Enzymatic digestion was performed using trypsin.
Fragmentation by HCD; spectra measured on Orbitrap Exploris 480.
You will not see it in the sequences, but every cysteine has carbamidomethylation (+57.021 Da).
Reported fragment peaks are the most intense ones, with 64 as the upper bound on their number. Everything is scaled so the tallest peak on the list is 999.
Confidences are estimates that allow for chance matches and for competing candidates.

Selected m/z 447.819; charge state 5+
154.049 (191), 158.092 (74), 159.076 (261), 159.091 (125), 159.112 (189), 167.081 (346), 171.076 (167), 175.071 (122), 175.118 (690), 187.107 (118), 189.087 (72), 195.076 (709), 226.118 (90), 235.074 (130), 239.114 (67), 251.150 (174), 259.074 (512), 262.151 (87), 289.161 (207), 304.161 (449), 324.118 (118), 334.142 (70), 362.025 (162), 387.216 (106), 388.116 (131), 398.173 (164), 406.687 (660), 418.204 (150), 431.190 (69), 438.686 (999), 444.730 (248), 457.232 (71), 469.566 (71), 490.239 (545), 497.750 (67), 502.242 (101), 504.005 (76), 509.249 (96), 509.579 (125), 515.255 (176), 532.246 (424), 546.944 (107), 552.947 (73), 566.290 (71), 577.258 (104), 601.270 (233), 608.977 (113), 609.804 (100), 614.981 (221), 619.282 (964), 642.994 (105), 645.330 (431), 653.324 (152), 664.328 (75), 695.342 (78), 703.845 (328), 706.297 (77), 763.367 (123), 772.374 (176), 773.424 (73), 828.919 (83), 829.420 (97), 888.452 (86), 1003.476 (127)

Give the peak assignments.
175.12,y1
289.16,y2
418.20,y3
532.25,y4
645.33,y5
773.42,y6
387.22,y6++
888.45,y7
444.73,y7++
1003.48,y8
502.24,y8++
566.29,y9++
609.80,y10++
653.32,y11++
703.85,y12++
469.57,y12+++
772.37,y13++
515.26,y13+++
828.92,y14++
552.95,y14+++
614.98,y16+++
159.08,b2
158.09,y1-NH3
763.37,y13-H2O++
334.14,int M[+15.9949]SV
829.42,y14++ M+1

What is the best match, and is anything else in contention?
ASSM[+15.9949]SVLHTSSKDDKLNENR - 0.99

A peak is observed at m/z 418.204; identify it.
m/z 418.204 is identified as y3, representing the last 3 residues (ENR), charge 1+.

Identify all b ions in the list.
b2.

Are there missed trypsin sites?
2 altogether: after K12 and K15.

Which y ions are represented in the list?
y1, y2, y3, y4, y5, y6, y7, y8, y9, y10, y11, y12, y13, y14 and y16.